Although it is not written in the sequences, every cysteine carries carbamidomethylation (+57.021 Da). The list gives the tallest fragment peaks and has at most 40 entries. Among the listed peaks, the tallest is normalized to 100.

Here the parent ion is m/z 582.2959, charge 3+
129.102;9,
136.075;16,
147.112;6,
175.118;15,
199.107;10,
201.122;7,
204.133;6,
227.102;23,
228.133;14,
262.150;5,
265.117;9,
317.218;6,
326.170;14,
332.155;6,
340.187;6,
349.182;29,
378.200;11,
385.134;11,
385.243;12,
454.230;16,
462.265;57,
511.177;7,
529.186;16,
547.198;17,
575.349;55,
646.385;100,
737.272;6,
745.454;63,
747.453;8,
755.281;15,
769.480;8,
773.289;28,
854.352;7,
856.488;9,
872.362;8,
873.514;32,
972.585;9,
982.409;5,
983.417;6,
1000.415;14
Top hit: EGDTGSPEVQVAILSSR [high, 99%]
Formula: C72H121N21O29
Calculated mass: 1743.8639 Da
Intensity explained: 86%
Bonds covered: 10 of 16
Precursor neutral mass: 1743.866 Da
Stretches of unproven order: E1-S6, P7-E8
Identified fragments: 175.118 is y1, 262.150 is y2, 349.182 is y3, 462.265 is y4, 575.349 is y5, 646.385 is y6, 745.454 is y7, 873.514 is y8, 972.585 is y9, 547.198 is b6, 773.289 is b8, 872.362 is b9, 1000.415 is b10, 332.155 is y3-NH3, 856.488 is y8-NH3, 385.134 is b4-H2O, 529.186 is b6-H2O, 755.281 is b8-H2O, 854.352 is b9-H2O, 982.409 is b10-H2O, 199.107 is internal PE-CO, 201.122 is internal LS, 227.102 is internal PE, 228.133 is internal VQ, 326.170 is internal PEV, 385.243 is internal AILS, 454.230 is internal PEVQ, 983.417 is b10-H2O isotope

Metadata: Recorded for this sample: organism: bacterioplankton community (unclassified bacteria); material: seawater, 0.2-3 µm filter fraction (free-living bacteria); setting: coastal North Sea, 1 m depth, spring phytoplankton bloom; time: sampling day 7; time of day: 9 pm (late); fraction: gel slice 19. Cleaved with trypsin. Peptides were fragmented with HCD and the spectra were recorded on Q Exactive.